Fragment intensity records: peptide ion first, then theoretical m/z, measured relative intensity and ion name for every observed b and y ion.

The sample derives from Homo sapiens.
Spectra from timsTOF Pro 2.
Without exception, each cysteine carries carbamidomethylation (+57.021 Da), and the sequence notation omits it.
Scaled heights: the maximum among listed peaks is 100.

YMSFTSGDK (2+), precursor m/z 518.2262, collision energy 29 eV
    (262.140 : 7) y2
    (295.111 : 3) b2
    (319.161 : 8) y3
    (406.193 : 8) y4
    (507.241 : 9) y5
    (654.309 : 8) y6
    (741.341 : 100) y7
    (872.382 : 19) y8

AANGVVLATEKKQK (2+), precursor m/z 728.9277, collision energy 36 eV
    (275.171 : 49) y2
    (314.146 : 83) b4
    (403.266 : 57) y3
    (413.214 : 49) b5
    (512.283 : 69) b6
    (531.361 : 100) y4
    (625.367 : 56) b7
    (660.404 : 25) y5
    (696.404 : 83) b8
    (761.452 : 56) y6
    (832.489 : 42) y7
    (926.494 : 24) b10
    (945.573 : 55) y8
    (1044.641 : 85) y9
    (1143.710 : 22) y10
    (1182.684 : 97) b12
    (1200.731 : 48) y11

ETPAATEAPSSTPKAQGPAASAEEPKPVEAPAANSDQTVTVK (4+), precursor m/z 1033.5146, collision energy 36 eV
    (470.225 : 96) b5
    (615.820 : 60) y12++
    (700.315 : 13) b7
    (771.352 : 51) b8
    (790.430 : 54) y7
    (877.463 : 46) y8
    (975.974 : 13) b21++
    (1011.492 : 62) b22++
    (1230.632 : 63) y12
    (1301.635 : 100) b27++
    (1301.670 : 37) y13

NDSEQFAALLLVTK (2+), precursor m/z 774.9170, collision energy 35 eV
    (230.077 : 55) b2
    (248.160 : 63) y2
    (317.109 : 21) b3
    (347.229 : 68) y3
    (446.152 : 43) b4
    (460.313 : 18) y4
    (573.397 : 41) y5
    (574.210 : 69) b5
    (686.481 : 34) y6
    (721.279 : 42) b6
    (757.518 : 40) y7
    (792.316 : 84) b7
    (828.555 : 100) y8
    (863.353 : 58) b8
    (975.624 : 87) y9
    (976.437 : 47) b9
    (1089.521 : 10) b10
    (1103.682 : 47) y10
    (1232.725 : 36) y11
    (1301.674 : 54) b12
    (1319.757 : 24) y12

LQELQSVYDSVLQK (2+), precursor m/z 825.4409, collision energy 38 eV
    (371.193 : 64) b3
    (388.255 : 88) y3
    (484.277 : 92) b4
    (574.356 : 28) y5
    (612.335 : 71) b5
    (699.367 : 55) b6
    (798.436 : 28) b7
    (852.446 : 13) y7
    (951.515 : 100) y8
    (961.499 : 33) b8
    (1038.547 : 80) y9
    (1076.526 : 65) b9
    (1163.558 : 13) b10
    (1166.605 : 34) y10
    (1262.626 : 58) b11
    (1279.689 : 28) y11
    (1408.732 : 47) y12

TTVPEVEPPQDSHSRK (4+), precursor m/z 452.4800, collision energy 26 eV
    (429.215 : 88) y7++
    (477.741 : 73) y8++
    (526.268 : 80) y9++
    (528.266 : 100) b5
    (614.337 : 22) y5
    (627.335 : 34) b6
    (640.323 : 9) y11++
    (729.364 : 39) y6
    (857.422 : 17) y7
    (954.475 : 49) y8

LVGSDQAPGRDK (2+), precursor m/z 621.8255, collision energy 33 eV
    (270.181 : 36) b3
    (472.240 : 6) b5
    (572.315 : 72) y5
    (643.352 : 31) y6
    (671.336 : 24) b7
    (771.411 : 31) y7
    (886.438 : 23) y8
    (973.470 : 29) y9
    (981.511 : 21) b10
    (1030.491 : 100) y10
    (1096.538 : 24) b11
    (1129.560 : 21) y11

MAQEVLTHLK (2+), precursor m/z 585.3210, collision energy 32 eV
    (260.197 : 14) y2
    (331.143 : 20) b3
    (397.256 : 16) y3
    (460.186 : 27) b4
    (498.303 : 52) y4
    (559.254 : 21) b5
    (611.388 : 100) y5
    (672.339 : 25) b6
    (710.456 : 97) y6
    (773.386 : 15) b7
    (839.499 : 86) y7
    (910.445 : 7) b8
    (967.557 : 49) y8
    (1023.529 : 11) b9
    (1038.594 : 41) y9

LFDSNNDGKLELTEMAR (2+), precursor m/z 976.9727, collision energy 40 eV
    (261.160 : 69) b2
    (377.197 : 83) y3
    (463.219 : 72) b4
    (607.287 : 85) y5
    (720.371 : 71) y6
    (806.332 : 67) b7
    (849.413 : 62) y7
    (863.353 : 100) b8
    (1090.593 : 65) y9
    (1104.532 : 35) b10
    (1262.641 : 76) y11
    (1346.659 : 82) b12
    (1577.759 : 35) y14

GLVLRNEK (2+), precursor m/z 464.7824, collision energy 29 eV
    (390.198 : 17) y3
    (539.366 : 24) b5
    (546.299 : 34) y4
    (653.409 : 12) b6
    (659.383 : 71) y5
    (758.452 : 100) y6
    (782.452 : 30) b7
    (871.536 : 9) y7

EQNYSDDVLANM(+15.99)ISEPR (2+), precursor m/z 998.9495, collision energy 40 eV
    (258.108 : 19) b2
    (372.151 : 9) b3
    (488.246 : 58) y4
    (535.215 : 43) b4
    (601.330 : 61) y5
    (737.274 : 45) b6
    (748.366 : 70) y6
    (852.301 : 41) b7
    (862.409 : 100) y7
    (933.446 : 21) y8
    (951.369 : 43) b8
    (1046.530 : 59) y9
    (1135.490 : 49) b10
    (1249.533 : 36) b11
    (1375.652 : 20) y12
    (1396.568 : 9) b12
    (1462.684 : 41) y13

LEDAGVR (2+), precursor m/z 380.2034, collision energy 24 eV
    (243.134 : 12) b2
    (331.209 : 13) y3
    (358.161 : 12) b3
    (402.246 : 30) y4
    (486.219 : 2) b5
    (517.273 : 100) y5
    (585.288 : 2) b6
    (646.315 : 78) y6